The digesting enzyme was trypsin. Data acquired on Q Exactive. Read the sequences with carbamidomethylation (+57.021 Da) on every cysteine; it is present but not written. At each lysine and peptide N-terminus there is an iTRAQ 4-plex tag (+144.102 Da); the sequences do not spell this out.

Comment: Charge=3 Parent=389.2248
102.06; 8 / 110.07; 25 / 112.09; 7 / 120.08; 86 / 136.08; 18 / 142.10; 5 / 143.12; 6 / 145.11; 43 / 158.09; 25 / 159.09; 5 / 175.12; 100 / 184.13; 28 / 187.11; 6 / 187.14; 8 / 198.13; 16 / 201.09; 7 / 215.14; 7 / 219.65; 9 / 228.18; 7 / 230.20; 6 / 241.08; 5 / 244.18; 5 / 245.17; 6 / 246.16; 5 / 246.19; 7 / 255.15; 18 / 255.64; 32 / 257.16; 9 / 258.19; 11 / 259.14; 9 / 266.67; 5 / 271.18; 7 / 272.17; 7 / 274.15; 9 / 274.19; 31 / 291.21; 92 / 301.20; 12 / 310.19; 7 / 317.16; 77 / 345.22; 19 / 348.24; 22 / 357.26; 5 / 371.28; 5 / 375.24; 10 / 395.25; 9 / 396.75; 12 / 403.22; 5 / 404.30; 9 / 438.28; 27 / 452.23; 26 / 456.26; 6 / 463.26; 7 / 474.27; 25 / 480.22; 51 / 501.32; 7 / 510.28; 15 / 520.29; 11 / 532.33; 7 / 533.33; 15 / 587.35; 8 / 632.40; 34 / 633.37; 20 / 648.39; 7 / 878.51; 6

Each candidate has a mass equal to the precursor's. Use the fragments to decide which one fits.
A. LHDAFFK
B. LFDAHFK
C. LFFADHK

Answer: A
Matched b and y ions stand at 7 for A, 4 for B and 2 for C.

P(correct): 95%
Fragment matches:
ion	m/z
imm(H)	110.07
imm(F)	120.08
intact tag	145.11
b2++	198.13
a1+	230.20
b3++	255.64
b1+	258.19
y1-NH3+	274.19
y1+	291.21
b2+	395.25
y2+	438.28
b3+	510.28